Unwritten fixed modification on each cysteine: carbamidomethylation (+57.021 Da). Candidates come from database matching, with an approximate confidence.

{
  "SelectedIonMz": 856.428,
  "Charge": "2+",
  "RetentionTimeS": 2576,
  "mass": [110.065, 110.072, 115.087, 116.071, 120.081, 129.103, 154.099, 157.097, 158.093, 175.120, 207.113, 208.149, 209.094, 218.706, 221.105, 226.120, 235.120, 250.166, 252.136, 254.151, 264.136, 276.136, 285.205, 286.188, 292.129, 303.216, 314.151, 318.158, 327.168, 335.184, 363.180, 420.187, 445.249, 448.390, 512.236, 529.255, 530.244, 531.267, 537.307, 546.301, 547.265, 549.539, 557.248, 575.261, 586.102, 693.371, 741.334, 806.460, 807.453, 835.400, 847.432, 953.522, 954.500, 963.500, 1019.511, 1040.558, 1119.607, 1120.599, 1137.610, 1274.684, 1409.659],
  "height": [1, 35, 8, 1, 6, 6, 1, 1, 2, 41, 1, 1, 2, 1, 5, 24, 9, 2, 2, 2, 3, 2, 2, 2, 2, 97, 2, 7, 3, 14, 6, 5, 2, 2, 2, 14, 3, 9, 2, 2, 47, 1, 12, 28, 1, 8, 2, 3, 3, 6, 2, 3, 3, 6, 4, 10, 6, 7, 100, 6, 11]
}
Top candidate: (-17.03)-QTPQHPSFLFQDKR
Confidence: good
Runners-up: none
PTMs: cyclisation to pyroglutamate on the N-terminus
Formula: C78H114N22O22
From protein: Galectin-3-binding protein (LGALS3BP, Q08380)
Location: 462-475
Protein's organism: Homo sapiens
Residues whose order the peaks leave open: Q1-Q4, Q11-D12
Labelled peaks: 110.072 is immonium H | 120.081 is immonium F | 158.093 is y1-NH3 | 175.120 is y1 | 226.120 is int PQ | 235.120 is int HP | 276.136 is int FQ | 285.205 is y2-H2O | 286.188 is y2-NH3 | 292.129 is b3-H2O | 303.216 is y2 | 327.168 is int TPQ | 363.180 is int PQH | 420.187 is b4-H2O | 445.249 is int PSFL | 546.301 is y4 | 547.265 is a5 | 557.248 is b5-H2O | 575.261 is b5 | 693.371 is y5 | 741.334 is b7-H2O | 806.460 is y6 | 847.432 is parent-H2O²⁺ | 953.522 is y7 | 1019.511 is b9 | 1040.558 is y8 | 1119.607 is y9-H2O | 1137.610 is y9 | 1274.684 is y10 | 1409.659 is b12

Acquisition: The sample was sourced from Homo sapiens. Precursors were fragmented using HCD.